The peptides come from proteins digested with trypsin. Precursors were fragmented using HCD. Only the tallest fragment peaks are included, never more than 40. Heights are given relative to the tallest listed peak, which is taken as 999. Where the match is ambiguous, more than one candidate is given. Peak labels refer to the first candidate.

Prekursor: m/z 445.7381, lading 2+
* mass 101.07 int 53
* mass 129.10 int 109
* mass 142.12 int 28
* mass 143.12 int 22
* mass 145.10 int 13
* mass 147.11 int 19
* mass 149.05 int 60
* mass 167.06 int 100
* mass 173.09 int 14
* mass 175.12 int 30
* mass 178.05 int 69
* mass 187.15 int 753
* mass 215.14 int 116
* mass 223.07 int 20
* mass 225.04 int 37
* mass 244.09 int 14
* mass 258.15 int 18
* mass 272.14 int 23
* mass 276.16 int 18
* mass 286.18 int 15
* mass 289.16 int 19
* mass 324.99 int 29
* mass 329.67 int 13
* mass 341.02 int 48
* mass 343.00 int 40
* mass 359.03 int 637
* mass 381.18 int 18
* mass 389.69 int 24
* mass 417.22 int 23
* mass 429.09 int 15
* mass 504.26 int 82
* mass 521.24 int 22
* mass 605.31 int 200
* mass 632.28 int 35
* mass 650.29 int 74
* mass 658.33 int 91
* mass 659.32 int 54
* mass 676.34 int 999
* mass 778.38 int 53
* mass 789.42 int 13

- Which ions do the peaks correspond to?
  101.07: imm. Q, 145.10: int(AT-CO), 173.09: int(AT), 175.12: y1, 187.15: a2, 215.14: b2, 272.14: y2-NH3, 286.18: b3, 289.16: y2, 329.67: y6-H2O++, 417.22: y3, 504.26: y4, 605.31: y5, 658.33: y6-H2O, 659.32: y6-NH3, 676.34: y6, 789.42: y7

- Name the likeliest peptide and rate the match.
  TIATSQNR, probability 0.99

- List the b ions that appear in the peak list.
  b2 and b3.